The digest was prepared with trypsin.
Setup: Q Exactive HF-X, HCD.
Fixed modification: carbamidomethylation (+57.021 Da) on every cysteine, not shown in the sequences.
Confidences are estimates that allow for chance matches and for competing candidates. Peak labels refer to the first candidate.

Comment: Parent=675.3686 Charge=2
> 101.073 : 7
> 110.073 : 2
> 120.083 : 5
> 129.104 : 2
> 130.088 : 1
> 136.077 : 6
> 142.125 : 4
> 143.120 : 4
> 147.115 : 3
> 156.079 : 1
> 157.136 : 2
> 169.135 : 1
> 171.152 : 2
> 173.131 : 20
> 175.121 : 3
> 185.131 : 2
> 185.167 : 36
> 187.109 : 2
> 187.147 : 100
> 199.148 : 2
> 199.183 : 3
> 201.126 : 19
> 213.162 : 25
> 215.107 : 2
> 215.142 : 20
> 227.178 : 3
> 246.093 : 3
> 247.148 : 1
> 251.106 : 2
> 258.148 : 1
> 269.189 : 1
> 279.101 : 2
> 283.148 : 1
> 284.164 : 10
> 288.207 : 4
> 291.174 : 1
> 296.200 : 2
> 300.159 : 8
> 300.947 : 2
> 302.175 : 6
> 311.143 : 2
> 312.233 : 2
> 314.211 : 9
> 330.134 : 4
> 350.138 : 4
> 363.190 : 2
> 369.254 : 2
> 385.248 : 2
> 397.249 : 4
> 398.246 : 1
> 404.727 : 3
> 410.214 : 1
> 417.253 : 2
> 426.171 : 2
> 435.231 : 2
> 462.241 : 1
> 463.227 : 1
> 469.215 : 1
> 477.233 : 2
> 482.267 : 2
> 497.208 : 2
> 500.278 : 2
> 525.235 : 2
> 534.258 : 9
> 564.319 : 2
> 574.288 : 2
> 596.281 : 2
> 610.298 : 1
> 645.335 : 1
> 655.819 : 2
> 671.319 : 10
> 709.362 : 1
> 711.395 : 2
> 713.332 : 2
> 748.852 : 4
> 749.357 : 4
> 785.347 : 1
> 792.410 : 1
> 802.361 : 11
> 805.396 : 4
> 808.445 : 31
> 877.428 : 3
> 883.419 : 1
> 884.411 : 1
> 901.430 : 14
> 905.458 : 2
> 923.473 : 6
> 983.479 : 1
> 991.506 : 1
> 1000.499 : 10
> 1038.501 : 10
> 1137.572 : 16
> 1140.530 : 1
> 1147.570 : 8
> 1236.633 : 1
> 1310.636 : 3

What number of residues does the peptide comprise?
The peptide is 11 residues long.

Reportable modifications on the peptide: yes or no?
Negative.

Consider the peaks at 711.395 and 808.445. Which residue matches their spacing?
The step is 97.050; proline (P) has residue mass 97.053 and matches it.

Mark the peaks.
175.121 is y1+ +R; 288.207 is y2+ +I; 417.253 is y3+ +E; 564.319 is y4+ +F; 711.395 is y5+ +F; 808.445 is y6+ +P; 404.727 is y6++; 923.473 is y7+ +D; 462.241 is y7++; 1038.501 is y8+ +D; 1137.572 is y9+ +V; 1236.633 is y10+ +V; 213.162 is b2+ +LV; 312.233 is b3+ +V; 905.458 is y7-H2O+; 185.167 is a2+; 330.134 is internal VDD; 120.083 is immonium F

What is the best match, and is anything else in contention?
LVVDDPFFEIR
Probability: 0.99

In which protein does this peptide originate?
AAA family ATPase (RAK27_15585, A0AAW9JU43, Carnobacterium maltaromaticum), residues 572 to 582.